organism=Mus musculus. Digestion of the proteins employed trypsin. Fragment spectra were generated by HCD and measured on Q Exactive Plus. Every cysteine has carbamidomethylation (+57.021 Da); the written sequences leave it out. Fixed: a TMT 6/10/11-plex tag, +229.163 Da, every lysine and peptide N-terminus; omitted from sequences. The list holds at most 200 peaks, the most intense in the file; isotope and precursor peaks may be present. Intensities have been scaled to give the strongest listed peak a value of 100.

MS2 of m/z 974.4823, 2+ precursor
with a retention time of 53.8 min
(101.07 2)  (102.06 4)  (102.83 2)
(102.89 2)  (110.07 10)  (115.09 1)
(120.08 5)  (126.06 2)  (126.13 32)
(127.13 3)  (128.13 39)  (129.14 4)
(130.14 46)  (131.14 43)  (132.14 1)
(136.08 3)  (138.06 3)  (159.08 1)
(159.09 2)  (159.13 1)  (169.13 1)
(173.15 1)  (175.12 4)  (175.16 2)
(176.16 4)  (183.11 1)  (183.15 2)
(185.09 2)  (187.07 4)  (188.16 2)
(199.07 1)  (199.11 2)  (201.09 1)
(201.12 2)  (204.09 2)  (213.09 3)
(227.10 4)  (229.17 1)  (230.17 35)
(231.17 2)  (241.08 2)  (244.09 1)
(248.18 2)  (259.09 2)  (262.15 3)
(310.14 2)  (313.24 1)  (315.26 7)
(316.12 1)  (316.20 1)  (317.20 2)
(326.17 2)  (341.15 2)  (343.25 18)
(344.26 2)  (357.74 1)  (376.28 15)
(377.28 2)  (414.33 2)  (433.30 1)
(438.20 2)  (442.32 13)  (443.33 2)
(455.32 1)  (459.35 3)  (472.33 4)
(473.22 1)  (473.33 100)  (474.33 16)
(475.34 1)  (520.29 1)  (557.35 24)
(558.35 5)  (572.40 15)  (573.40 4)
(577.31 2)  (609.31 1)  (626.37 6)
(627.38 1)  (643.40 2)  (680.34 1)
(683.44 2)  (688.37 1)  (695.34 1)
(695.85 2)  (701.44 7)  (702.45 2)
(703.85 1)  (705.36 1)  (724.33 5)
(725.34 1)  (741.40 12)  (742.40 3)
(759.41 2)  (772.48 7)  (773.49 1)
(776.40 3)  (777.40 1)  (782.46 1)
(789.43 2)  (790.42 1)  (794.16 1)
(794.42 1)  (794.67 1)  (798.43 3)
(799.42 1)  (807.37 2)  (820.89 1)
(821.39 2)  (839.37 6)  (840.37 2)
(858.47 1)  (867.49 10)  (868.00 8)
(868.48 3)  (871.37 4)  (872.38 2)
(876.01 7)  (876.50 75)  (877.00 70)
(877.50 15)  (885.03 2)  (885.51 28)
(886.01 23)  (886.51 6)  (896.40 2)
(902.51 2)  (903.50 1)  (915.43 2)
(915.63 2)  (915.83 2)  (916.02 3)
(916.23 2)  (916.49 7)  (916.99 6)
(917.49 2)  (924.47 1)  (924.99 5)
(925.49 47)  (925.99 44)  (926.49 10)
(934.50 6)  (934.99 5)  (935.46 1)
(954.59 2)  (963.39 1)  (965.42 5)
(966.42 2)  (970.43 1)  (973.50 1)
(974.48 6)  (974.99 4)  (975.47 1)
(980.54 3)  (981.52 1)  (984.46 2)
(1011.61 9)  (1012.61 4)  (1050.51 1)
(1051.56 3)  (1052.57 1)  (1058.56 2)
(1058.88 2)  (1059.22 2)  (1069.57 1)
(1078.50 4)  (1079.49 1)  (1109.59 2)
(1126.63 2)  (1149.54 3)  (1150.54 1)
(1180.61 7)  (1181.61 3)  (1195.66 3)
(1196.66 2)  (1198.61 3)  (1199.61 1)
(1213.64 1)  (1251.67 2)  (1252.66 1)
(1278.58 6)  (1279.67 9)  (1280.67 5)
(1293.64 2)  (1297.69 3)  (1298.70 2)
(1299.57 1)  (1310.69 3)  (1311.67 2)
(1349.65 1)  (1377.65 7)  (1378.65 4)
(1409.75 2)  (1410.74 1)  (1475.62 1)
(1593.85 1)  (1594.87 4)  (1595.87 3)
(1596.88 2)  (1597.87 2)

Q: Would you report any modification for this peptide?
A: Yes, this peptide has phosphorylation on S4 and phosphorylation on S7.

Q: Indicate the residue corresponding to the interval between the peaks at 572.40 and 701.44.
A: gap=129.04; residue=glutamate (E); residue mass=129.04

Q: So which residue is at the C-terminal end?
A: Lysine [K].

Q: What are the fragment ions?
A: y2 (473.33) | precursor-H3PO4++ (925.49) | reporter ion (130.14) | precursor-H3PO4++ 13C (925.99) | reporter ion (131.14) | reporter ion (128.13) | tag ion (230.17) | reporter ion (126.13) | b3 (557.35) | b1 (343.25) | y2 13C (474.33) | y1 (376.28) | y3 (572.40) | b2 (442.32) | b5-H3PO4 (741.40) | precursor-H3PO4++ 13C2 (926.49) | y8-H3PO4 (1011.61) | a1 (315.26) | b11-H3PO4 (1377.65) | y4 (701.44) | y5 (772.48) | precursor++ (974.48) | b5 (839.37) | b4-H3PO4 (626.37) | b10-H3PO4 (1278.58) | b7-H3PO4 (965.42) | b3 13C (558.35) | imm(E) (102.06) | b11-H3PO4 13C (1378.65) | precursor++ 13C (974.99) | b8-H3PO4 (1078.50) | reporter ion (129.14) | y8-H3PO4 13C (1012.61) | y3 13C (573.40) | b5-H3PO4 13C (742.40) | b9-H3PO4 (1149.54) | reporter ion (127.13) | b1 13C (344.26) | tag ion 13C (231.17) | y4-H2O (683.44) | b2 13C (443.33) | b5 13C (840.37) | y7-H3PO4 (954.59) | b6 (896.40) | y9-H3PO4 (1126.63) | a2 (414.33) | y1 13C (377.28) | y4 13C (702.45) | int(EVP) (326.17) | y8 (1109.59) | b7-H3PO4 13C (966.42) | y5 13C (773.49) | b4-H3PO4 13C (627.38) | reporter ion 13C (132.14) | y2 13C2 (475.34) | b9-H3PO4 13C (1150.54) | int(AE) (201.09) | b11 (1475.62) | y2-H2O (455.32)

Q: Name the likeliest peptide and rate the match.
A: LVDS[Phospho]DGS[Phospho]LAEVPK
Assignment confidence: 0.99

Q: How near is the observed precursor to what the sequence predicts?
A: The m/z calculates to 974.4777, so the error is +4.7 ppm.

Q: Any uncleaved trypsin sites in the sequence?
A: None were missed.